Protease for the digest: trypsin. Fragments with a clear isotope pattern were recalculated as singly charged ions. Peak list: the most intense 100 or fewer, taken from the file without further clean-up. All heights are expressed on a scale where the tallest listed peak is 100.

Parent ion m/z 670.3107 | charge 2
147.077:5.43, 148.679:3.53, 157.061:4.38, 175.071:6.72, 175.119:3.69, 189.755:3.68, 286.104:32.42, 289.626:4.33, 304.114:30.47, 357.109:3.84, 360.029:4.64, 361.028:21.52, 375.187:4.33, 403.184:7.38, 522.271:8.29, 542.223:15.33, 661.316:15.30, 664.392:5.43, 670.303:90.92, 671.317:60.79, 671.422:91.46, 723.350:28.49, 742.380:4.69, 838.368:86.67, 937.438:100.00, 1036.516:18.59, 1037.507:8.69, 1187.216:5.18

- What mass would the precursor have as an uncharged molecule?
  Applying (m/z − 1.00728) × 2 yields 1338.607 Da.

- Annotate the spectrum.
  175.119 y1 +R, 522.271 y4 +PYS, 723.350 y6 +SN, 838.368 y7 +D, 937.438 y8 +V, 1036.516 y9 +V, 175.071 b2 +SS, 304.114 b3 +E, 403.184 b4 +V, 157.061 b2-H2O, 286.104 b3-H2O, 147.077 a2, 375.187 a4

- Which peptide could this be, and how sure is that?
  {"SSEVVDSNPYSR": "confident"}

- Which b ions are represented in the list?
  b2, b3 and b4.

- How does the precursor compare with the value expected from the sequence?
  The m/z calculates to 670.3099, so the error is +1.2 ppm.

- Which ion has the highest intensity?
  That peak, m/z 937.438, is y8: the last 8 residues (VDSNPYSR), charge 1+.

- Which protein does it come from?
  Ubiquitin-like modifier-activating enzyme 5 (LOC118276047, A0A2H1WFS0, Spodoptera frugiperda), residues 36 to 47; it is shared, with other genes numbering 1.